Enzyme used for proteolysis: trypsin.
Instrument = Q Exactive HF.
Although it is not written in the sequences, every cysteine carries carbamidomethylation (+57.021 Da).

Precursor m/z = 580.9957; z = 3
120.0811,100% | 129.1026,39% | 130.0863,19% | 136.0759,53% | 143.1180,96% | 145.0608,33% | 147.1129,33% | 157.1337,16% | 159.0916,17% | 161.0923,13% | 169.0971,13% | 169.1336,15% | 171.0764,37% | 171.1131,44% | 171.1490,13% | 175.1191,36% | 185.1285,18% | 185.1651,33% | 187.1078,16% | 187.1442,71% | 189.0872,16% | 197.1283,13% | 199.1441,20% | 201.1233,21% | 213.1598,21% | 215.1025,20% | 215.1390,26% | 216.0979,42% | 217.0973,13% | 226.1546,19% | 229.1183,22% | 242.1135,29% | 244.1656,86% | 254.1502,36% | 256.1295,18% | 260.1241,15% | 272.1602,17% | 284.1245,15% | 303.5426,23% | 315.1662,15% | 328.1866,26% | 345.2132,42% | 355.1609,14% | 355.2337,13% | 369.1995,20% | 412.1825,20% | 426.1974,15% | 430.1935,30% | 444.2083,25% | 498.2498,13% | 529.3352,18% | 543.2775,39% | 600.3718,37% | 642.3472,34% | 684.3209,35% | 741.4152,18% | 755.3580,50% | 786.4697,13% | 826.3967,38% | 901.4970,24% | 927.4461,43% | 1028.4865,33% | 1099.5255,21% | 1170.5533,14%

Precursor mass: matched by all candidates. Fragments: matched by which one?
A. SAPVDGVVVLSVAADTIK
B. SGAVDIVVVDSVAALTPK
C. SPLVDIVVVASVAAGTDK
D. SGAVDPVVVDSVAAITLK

Select B (SGAVDIVVVDSVAALTPK). b and y ions that find a matching peak: 2 for A, 14 for B, 1 for C and 5 for D.

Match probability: 99%
Fragment assignments: 129.1026 = y(1)-H2O, 130.0863 = y(1)-NH3, 145.0608 = b(2), 147.1129 = y(1), 216.0979 = b(3), 226.1546 = y(2)-H2O, 244.1656 = y(2), 315.1662 = b(4), 328.1866 = y(3)-NH3, 345.2132 = y(3), 355.2337 = internal VAAL, 412.1825 = b(5)-H2O, 430.1935 = b(5), 529.3352 = y(5), 543.2775 = b(6), 600.3718 = y(6), 642.3472 = b(7), 741.4152 = b(8), 786.4697 = y(8), 901.4970 = y(9)
Another precursor seems to contribute: GITITSAATTAAWEGHR/3 at m/z 581.63, with 171.1131 = b(2), 175.1191 = y(1), 272.1602 = b(3), 369.1995 = y(3), 684.3209 = y(5), 755.3580 = y(6), 826.3967 = y(7), 927.4461 = y(8), 1028.4865 = y(9), 1099.5255 = y(10)